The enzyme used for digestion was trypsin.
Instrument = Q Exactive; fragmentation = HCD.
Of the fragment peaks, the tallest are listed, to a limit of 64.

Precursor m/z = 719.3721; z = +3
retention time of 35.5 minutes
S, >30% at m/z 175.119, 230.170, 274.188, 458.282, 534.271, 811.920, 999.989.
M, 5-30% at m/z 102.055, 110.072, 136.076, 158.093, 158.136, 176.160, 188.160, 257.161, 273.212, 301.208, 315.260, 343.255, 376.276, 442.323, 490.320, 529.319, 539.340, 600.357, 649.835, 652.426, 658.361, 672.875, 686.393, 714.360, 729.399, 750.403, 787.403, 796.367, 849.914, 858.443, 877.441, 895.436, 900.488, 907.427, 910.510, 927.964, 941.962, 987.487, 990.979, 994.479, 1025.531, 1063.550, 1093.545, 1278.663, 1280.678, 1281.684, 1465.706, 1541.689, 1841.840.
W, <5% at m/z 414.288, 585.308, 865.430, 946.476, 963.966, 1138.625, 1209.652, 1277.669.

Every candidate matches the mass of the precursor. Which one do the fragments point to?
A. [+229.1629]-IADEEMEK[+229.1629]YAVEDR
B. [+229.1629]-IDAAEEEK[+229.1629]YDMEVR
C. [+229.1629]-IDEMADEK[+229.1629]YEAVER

B. Matched b and y ions by option: 7 for A, 19 for B and 6 for C.

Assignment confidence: very high
Fragment annotation:
m/z 175.119: y1 +R
m/z 274.188: y2 +V
m/z 534.271: y4 +ME
m/z 585.308: y7^2 +K[+229.1629]YD
m/z 649.835: y8^2 +E
m/z 714.360: y9^2 +E
m/z 849.914: y12^2 +AAE
m/z 907.427: y13^2 +D
m/z 343.255: b1 +[+229.1629]-I
m/z 458.282: b2 +D
m/z 529.319: b3 +A
m/z 600.357: b4 +A
m/z 729.399: b5 +E
m/z 858.443: b6 +E
m/z 987.487: b7 +E
m/z 672.875: b8^2 +K[+229.1629]
m/z 811.920: b10^2 +YD
m/z 877.441: b11^2 +M
m/z 941.962: b12^2 +E
m/z 158.093: y1-NH3
m/z 257.161: y2-NH3
m/z 315.260: a1
m/z 102.055: imm. E
m/z 136.076: imm. Y
m/z 230.170: whole tag
Probably co-isolated: [+229.1629]-LVEDMENK[+229.1629], 2+, precursor 718.40. Ions: y1 376.276, b2 442.323, y2 490.320, b4 686.393, y4 750.403, y5 865.430, b6 946.476, y6 994.479, y7 1093.545